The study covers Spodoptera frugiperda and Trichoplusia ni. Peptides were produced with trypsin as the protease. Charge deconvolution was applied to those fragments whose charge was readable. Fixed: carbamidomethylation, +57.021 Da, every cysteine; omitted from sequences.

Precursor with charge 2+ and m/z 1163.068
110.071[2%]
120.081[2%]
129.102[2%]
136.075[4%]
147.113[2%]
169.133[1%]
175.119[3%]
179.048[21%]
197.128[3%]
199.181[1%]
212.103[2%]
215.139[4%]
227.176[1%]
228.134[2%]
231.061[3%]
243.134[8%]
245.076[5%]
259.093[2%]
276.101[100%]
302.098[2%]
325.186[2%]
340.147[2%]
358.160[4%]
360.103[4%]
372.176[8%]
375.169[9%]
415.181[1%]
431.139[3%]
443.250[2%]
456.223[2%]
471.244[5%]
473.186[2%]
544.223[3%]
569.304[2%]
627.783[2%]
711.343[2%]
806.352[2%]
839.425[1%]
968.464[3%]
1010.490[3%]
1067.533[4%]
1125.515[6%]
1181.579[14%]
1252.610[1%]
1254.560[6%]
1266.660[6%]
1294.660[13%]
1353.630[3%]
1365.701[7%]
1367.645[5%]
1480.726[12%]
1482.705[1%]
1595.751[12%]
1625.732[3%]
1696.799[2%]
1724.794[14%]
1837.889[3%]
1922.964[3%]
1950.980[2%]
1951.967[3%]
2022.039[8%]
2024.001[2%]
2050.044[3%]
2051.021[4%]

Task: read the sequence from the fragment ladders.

The precursor at m/z 1163.068 with charge 2+ has a neutral mass of 2324.121 Da.

Starting from water plus a proton (19.018), the y series reads from the C-terminus:
y1 179.048: +160.030 = C(+57.02)
y2 276.101: +97.053 = P
y3 375.169: +99.068 = V
What remains between the final y ion and the whole peptide (MH+)? 1949.96 = a gap (residues unknown)

b-ion series, N-terminus onward, starting at 1.007 (a proton):
b2 243.134: +242.127 = a gap that fits E + L/I, or K + N (order open)
b3 372.176: +129.042 = E
b4 471.244: +99.068 = V
b 839.425: +368.181 = a gap (residues unknown)
b 968.464: +129.039 = E
b 1067.533: +99.069 = V
b 1181.579: +114.046 = N
b 1294.660: +113.081 = L/I
b 1365.701: +71.041 = A
b 1480.726: +115.025 = D
b 1595.751: +115.025 = D
b 1724.794: +129.043 = E
b 1837.889: +113.095 = L/I
b 2050.044: +212.155 = a gap that fits L/I + V (order open)
Delta mass, final b ion to full peptide (MH+ minus water): 257.07 = a gap that fits C(+57.02) + P (order open)

Between the cleavages of b 1837.889 and y 375.169, by the precursor mass: 113.08 = L/I

These steps get as far as [gap 242.127]EV[gap 368.181]EVNLADDELLVPC, leaving the gaps open. L is written for L/I.

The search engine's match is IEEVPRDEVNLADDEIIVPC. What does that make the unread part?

242.127 Da is IE, whose residues add up to 242.127.
368.181 Da is PRD, whose residues add up to 368.181.
Whole peptide: calculated 2324.121 Da, measured 2324.121.

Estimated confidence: 99%
Peak labels: int(VP-CO) = 169.133, y1 = 179.048, int(VP) = 197.128, int(II-CO) = 199.181, a2 = 215.139, int(II) = 227.176, int(NL) = 228.134, int(DD) = 231.061, b2 = 243.134, int(DE) = 245.076, int(EE) = 259.093, y2 = 276.101, int(ADD) = 302.098, int(EEV) = 358.160, int(DDE) = 360.103, b3 = 372.176, y3 = 375.169, int(LADD) = 415.181, int(ADDE) = 431.139, a4 = 443.250, b4 = 471.244, int(DDEI) = 473.186, int(PRDEVN) = 711.343, b7 = 839.425, b8 = 968.464, b9 = 1067.533, b10 = 1181.579, a11 = 1266.660, b11 = 1294.660, b12 = 1365.701, b13 = 1480.726, b14 = 1595.751, a15 = 1696.799, b15 = 1724.794, b16 = 1837.889, a18 = 2022.039, b18 = 2050.044